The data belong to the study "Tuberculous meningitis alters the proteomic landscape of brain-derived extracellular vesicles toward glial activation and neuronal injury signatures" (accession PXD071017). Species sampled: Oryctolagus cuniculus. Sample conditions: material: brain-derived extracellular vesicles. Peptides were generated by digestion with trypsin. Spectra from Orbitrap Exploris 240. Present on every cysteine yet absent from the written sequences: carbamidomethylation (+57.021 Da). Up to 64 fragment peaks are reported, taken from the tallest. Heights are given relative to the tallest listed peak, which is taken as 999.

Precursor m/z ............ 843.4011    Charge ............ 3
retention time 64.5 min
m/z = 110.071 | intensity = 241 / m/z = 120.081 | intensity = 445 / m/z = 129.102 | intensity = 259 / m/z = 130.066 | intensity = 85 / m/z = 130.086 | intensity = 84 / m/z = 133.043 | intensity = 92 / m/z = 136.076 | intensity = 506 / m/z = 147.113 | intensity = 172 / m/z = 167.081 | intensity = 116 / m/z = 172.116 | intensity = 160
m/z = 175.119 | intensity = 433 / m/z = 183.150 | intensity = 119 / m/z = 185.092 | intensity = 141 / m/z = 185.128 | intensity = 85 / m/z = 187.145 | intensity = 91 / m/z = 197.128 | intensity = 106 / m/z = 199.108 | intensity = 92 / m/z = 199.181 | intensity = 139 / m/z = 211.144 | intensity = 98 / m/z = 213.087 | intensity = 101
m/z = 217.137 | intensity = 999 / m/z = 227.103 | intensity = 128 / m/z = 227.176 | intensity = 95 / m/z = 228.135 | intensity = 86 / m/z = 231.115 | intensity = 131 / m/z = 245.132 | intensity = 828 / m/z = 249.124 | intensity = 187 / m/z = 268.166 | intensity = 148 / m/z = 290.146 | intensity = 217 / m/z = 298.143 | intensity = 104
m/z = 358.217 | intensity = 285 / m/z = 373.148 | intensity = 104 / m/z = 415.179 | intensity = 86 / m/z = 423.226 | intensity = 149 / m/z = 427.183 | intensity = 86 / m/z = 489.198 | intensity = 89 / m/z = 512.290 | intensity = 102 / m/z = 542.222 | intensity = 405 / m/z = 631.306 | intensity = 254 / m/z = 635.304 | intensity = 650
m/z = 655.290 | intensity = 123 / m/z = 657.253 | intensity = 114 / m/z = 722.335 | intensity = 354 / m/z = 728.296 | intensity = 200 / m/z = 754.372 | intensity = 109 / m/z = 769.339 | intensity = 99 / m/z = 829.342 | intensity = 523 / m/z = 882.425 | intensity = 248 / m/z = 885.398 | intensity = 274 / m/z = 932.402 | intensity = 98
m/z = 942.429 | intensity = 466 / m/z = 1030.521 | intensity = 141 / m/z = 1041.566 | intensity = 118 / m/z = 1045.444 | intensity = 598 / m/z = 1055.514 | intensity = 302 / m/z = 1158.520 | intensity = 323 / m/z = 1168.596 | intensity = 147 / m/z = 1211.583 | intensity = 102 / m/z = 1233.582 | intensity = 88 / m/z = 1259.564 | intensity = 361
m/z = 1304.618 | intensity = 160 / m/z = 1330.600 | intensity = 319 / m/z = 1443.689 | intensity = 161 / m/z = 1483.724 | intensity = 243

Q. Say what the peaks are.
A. {"110.071": "H immonium", "136.076": "Y immonium", "175.119": "y1", "183.150": "a2", "211.144": "b2", "290.146": "y2", "358.217": "MLL internal", "415.179": "y7^2", "427.183": "PEAE internal", "655.290": "b6", "657.253": "y5", "728.296": "y6", "829.342": "y7", "882.425": "b8", "942.429": "y8", "1055.514": "y9", "1168.596": "y10", "1483.724": "y13"}

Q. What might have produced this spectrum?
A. LPEAEDVQYPSMLLLTADHDDR
Estimated probability: 0.99

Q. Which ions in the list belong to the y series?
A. y1, y2, y5, y6, y7, y8, y9, y10 and y13.

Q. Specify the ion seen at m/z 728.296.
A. m/z 728.296, ion y6, the last 6 residues (ADHDDR), charge 1+.